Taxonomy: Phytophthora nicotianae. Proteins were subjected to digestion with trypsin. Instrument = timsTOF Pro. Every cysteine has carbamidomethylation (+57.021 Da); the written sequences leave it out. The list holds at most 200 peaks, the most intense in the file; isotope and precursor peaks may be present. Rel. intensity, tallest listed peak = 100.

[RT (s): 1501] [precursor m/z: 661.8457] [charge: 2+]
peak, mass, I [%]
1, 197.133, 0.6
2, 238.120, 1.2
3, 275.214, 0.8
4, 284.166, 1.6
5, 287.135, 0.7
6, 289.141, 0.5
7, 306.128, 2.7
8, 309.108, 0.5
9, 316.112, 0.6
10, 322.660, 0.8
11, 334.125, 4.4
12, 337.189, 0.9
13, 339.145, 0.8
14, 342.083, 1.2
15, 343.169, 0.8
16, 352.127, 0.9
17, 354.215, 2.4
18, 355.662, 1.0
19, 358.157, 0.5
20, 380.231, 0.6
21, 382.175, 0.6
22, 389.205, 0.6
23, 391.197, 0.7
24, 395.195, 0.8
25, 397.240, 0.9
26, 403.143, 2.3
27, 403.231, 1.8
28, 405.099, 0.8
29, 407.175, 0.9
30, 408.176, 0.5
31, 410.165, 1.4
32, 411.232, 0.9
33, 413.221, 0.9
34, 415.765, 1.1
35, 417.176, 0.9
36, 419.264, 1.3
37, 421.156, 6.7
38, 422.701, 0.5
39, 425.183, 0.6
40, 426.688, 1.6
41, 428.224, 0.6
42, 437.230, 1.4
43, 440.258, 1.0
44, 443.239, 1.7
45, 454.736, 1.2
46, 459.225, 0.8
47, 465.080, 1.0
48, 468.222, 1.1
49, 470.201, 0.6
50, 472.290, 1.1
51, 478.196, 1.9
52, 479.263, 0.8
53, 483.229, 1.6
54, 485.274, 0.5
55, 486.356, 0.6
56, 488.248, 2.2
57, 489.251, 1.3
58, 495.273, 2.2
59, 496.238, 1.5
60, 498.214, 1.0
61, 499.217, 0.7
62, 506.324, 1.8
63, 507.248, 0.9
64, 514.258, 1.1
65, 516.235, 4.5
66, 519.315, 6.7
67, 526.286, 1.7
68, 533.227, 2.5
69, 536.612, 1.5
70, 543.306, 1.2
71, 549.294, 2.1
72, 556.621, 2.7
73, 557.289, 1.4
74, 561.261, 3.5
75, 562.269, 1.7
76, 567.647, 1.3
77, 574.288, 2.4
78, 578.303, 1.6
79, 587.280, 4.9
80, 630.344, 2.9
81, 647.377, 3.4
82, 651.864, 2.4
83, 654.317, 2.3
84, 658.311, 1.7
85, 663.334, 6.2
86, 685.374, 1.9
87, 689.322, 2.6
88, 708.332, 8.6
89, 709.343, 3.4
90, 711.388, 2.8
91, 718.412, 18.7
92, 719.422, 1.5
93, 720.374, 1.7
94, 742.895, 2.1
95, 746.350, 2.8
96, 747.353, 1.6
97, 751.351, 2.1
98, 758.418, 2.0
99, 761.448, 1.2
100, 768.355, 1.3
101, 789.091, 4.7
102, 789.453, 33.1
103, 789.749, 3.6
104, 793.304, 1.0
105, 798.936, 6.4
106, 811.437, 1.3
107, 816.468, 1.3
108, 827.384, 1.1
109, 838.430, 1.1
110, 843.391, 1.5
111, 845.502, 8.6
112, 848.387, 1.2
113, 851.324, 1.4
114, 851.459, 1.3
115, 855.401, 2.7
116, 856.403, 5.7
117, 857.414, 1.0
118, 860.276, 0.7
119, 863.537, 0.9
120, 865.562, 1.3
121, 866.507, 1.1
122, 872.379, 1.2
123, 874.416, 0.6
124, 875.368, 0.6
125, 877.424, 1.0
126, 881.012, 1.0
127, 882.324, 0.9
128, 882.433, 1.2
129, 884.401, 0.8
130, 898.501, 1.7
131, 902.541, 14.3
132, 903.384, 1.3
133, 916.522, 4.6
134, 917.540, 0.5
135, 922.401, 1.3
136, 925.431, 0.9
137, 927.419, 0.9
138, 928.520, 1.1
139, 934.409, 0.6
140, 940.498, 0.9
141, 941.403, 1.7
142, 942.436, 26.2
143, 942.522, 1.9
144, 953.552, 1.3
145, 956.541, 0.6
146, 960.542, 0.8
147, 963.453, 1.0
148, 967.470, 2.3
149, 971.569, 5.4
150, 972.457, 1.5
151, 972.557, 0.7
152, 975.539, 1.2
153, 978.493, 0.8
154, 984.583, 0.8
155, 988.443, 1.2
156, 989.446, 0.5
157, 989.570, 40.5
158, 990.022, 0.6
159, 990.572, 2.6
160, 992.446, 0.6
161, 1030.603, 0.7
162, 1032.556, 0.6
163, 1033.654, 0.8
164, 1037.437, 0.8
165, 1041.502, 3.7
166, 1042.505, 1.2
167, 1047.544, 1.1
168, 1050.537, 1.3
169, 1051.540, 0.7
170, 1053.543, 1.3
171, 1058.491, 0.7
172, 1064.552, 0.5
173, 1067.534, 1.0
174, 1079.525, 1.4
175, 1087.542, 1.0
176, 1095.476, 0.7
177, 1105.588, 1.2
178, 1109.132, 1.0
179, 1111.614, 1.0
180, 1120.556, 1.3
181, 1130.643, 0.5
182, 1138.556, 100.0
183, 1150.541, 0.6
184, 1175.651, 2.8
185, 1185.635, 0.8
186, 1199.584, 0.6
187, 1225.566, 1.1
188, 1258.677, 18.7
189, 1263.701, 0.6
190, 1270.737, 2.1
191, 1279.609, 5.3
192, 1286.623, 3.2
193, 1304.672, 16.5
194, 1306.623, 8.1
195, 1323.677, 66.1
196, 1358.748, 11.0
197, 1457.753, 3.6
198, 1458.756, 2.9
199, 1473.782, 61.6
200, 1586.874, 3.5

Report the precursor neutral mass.
Evaluating 2 × (m/z − 1.00728) gives 1321.677 Da.

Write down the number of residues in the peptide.
It contains 12 residues.

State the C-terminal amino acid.
It is lysine (K).

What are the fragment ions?
m/z 519.315: y5
m/z 647.377: y6
m/z 718.412: y7
m/z 789.453: y8
m/z 902.541: y9
m/z 989.570: y10
m/z 1175.651: y11
m/z 334.125: b2
m/z 421.156: b3
m/z 630.344: y6-NH3
m/z 971.569: y10-H2O
m/z 316.112: b2-H2O
m/z 403.143: b3-H2O
m/z 516.235: b4-H2O
m/z 658.311: b6-H2O
m/z 306.128: a2
m/z 719.422: y7 M+1
m/z 990.572: y10 M+1

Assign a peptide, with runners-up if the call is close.
M[+15.9949]WSIAAQTTGIK
Chance of being right: 0.99